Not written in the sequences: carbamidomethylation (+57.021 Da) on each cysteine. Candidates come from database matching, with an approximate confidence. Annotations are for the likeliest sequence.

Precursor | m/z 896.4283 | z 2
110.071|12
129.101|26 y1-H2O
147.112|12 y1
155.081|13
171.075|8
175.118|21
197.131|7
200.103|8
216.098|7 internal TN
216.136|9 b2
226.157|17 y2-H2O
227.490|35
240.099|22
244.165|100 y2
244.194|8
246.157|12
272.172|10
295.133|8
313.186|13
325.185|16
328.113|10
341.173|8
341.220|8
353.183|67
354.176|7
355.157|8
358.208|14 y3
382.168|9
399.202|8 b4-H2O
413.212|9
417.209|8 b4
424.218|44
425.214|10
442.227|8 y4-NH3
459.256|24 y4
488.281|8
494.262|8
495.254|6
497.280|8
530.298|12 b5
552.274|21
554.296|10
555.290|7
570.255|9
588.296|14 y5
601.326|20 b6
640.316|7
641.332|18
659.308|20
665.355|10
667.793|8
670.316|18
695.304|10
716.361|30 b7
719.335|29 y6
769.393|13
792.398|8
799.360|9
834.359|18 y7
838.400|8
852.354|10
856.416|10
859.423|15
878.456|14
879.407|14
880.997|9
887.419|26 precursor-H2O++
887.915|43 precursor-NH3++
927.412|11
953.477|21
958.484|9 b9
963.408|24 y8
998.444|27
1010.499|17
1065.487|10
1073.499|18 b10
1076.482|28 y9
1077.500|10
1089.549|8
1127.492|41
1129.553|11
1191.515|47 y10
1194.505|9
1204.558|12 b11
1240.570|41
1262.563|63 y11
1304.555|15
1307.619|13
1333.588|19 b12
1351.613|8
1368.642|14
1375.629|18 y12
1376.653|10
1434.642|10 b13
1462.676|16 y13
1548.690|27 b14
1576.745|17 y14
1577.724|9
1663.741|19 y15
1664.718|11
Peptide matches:
* KSNSLADLEDMETNPK (0.99)
Mods: none | Formula: C73H122N20O30S | Calculated monoisotopic mass: 1790.8356 Da | Precursor mass error: +3.6 ppm | Share of listed intensity explained: 45% | Bonds covered: 15 of 15 | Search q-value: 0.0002 | Protein: Zinc finger protein 185 with LIM domain (ZNF185, A0A3Q1MPD6) | Protein positions: 387-402 | Protein's organism: Bos taurus | Residues whose order the peaks leave open: none

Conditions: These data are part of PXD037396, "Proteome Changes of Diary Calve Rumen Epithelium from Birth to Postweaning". The sample derives from Bos taurus. Experimental condition: strain: Holstein; material: rumen epithelium. Digested with trypsin. Fragmentation was carried out by HCD, with Q Exactive HF as the instrument.